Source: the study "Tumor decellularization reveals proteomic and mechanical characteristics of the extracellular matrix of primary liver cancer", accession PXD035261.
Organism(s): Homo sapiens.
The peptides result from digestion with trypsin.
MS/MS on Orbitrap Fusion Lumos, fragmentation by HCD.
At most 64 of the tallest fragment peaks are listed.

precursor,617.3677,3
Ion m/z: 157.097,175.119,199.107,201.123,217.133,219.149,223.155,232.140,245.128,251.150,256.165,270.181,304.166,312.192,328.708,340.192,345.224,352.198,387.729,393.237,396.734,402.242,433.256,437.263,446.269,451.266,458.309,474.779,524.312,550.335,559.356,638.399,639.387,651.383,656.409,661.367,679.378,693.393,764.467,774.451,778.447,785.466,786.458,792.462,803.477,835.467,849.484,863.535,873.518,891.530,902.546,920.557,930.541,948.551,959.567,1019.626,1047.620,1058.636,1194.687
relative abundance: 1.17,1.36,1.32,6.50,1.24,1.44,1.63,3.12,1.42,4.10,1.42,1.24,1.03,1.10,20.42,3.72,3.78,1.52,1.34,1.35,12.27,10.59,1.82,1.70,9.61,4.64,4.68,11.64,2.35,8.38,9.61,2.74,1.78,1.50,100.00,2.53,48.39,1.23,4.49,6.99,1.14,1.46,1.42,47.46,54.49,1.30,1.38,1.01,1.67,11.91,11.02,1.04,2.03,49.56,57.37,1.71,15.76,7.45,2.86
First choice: HITVVELVGVFPTLIGR - very high
Formula: C87H144N22O22 | Calculated mass: 1849.0826 Da | Explained intensity: 99% | Bond coverage: 15 of 16 | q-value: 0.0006 | Protein: Sushi repeat-containing protein SRPX (SRPX, P78539) | Position in protein: 373-389 | Organism: Homo sapiens
Ion assignments: 175.119 (y1), 232.140 (y2), 345.224 (y3), 458.309 (y4), 559.356 (y5), 656.409 (y6), 328.708 (y6++), 803.477 (y7), 402.242 (y7++), 902.546 (y8), 959.567 (y9), 1058.636 (y10), 251.150 (b2), 352.198 (b3), 451.266 (b4), 550.335 (b5), 679.378 (b6), 340.192 (b6++), 792.462 (b7), 396.734 (b7++), 891.530 (b8), 446.269 (b8++), 948.551 (b9), 474.779 (b9++), 1047.620 (b10), 524.312 (b10++), 1194.687 (b11), 638.399 (y6-H2O), 639.387 (y6-NH3), 785.466 (y7-H2O), 786.458 (y7-NH3), 393.237 (y7-H2O++), 433.256 (b4-H2O), 217.133 (b4-H2O++), 661.367 (b6-H2O), 774.451 (b7-H2O), 387.729 (b7-H2O++), 873.518 (b8-H2O), 437.263 (b8-H2O++), 930.541 (b9-H2O), 223.155 (a2), 651.383 (a6), 764.467 (a7), 863.535 (a8), 920.557 (a9), 1019.626 (a10), 157.097 (internal VG), 199.107 (internal PT), 201.123 (internal TV), 245.128 (internal FP), 256.165 (internal VGV), 270.181 (internal LVG), 304.166 (internal GVF), 312.192 (internal PTL)